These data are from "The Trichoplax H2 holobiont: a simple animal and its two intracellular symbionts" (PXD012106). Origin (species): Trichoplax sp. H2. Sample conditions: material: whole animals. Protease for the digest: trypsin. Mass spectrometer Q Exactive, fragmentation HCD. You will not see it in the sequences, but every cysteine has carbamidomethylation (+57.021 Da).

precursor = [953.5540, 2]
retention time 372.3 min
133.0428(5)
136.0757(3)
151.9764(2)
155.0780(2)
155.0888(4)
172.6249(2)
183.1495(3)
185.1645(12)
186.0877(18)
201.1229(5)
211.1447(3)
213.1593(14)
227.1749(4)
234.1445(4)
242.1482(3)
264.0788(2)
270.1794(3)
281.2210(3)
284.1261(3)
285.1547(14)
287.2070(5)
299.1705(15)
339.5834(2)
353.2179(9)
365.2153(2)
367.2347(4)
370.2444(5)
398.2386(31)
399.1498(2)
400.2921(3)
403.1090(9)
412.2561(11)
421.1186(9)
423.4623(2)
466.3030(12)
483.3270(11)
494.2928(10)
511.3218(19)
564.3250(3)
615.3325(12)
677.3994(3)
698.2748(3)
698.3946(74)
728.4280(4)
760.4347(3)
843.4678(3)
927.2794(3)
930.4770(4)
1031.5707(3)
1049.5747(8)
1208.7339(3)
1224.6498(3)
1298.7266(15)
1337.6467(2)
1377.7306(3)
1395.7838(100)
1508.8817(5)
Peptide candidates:
1. LVGQLPPAVQALTGVDISK (prob. 90%)
Modified residues: none
Theoretical neutral mass: 1905.0935 Da
Explained intensity: 72%
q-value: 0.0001
Precursor neutral mass: 1905.093 Da
Explained peaks:
183.1495 internal LP-CO
185.1645 a2
186.0877 internal GQ
201.1229 internal IS
211.1447 internal LP
213.1593 b2
234.1445 y2
242.1482 internal QL
270.1794 b3
285.1547 internal VGQ
299.1705 internal GQL
365.2153 internal PPAV
370.2444 a4
398.2386 b4
412.2561 internal VQAL
483.3270 a5
494.2928 b5-NH3
511.3218 b5
698.3946 y14^2
1031.5707 y10
1298.7266 y13
1395.7838 y14